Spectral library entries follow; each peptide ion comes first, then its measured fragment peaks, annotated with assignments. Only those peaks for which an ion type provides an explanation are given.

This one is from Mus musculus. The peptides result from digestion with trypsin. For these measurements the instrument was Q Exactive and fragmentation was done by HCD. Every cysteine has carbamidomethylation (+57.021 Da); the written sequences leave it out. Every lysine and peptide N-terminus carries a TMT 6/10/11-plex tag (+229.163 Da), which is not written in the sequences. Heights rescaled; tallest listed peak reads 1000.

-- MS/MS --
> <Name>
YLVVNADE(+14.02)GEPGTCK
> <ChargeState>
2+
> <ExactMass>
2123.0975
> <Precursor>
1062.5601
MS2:
201.087:18 = int(E(+14.02)G), 230.171:1000 = whole tag, 365.239:239 = a1, 376.276:205 = y1, 393.234:715 = b1, 478.324:171 = a2,
506.319:811 = b2, 536.308:167 = y2, 577.392:120 = a3, 605.387:631 = b3, 637.354:70 = y3, 676.460:54 = a4,
694.376:20 = y4, 704.456:251 = b4, 773.418:39 = y5-H2O, 791.430:629 = y5, 818.498:142 = b5, 889.536:67 = b6,
920.470:48 = y6, 977.492:64 = y7, 1004.563:96 = b7, 1120.552:79 = y8, 1420.661:51 = y11, 1519.723:19 = y12
Confidence: strong, 90%